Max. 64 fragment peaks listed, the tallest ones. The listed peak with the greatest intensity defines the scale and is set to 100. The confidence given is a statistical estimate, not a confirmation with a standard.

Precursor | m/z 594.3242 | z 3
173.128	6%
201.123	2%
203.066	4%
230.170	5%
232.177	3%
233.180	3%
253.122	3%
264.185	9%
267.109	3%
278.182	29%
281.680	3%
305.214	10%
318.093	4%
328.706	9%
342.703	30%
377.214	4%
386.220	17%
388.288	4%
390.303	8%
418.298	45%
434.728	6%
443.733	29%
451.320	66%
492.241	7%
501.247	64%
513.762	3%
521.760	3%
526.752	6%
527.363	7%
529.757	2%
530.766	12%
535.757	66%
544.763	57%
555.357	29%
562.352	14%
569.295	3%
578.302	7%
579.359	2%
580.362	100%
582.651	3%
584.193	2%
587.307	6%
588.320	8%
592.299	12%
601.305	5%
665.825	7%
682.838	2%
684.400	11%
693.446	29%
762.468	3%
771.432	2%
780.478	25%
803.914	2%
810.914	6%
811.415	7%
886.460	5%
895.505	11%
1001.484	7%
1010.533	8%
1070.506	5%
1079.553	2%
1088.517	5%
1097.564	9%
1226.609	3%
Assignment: (tmtpro)-LHESDDSLEK(tmtpro), probability 99%
PTMs: a TMTpro tag on the N-terminus and a TMTpro tag on K10
Precursor mass error: +0.4 ppm
Matched intensity: 88%
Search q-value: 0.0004
Protein: Chaperone Ric-8B (Ric8b, Q80XE1)
Position in protein: 98-107
Fragment ions:
internal-SL-CO 173.13
internal-SL 201.12
internal-SD 203.07
internal-HE 267.11
b2++ 278.18
y2-H2O++ 281.68
cleaved tag 305.21
internal-SDD 318.09
b3++ 342.70
b4-H2O++ 377.21
b4++ 386.22
a1 390.30
b1 418.30
b5-H2O++ 434.73
b5++ 443.73
y1 451.32
b6-H2O++ 492.24
b6++ 501.25
a2 527.36
b7-H2O++ 535.76
b7++ 544.76
b2 555.36
y2-H2O 562.35
y2 580.36
prec-H2O+++ 588.32
b8-H2O++ 592.30
b8++ 601.31
b9++ 665.83
b3 684.40
y3 693.45
y4-H2O 762.47
b4 771.43
y4 780.48
b5 886.46
y5 895.51
b6 1001.48
y6 1010.53
b7-H2O 1070.51
y7-H2O 1079.55
b7 1088.52
y7 1097.56
y8 1226.61

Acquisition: The sample derives from Mus musculus. Proteolysis: trypsin. Fragment ions were generated by HCD.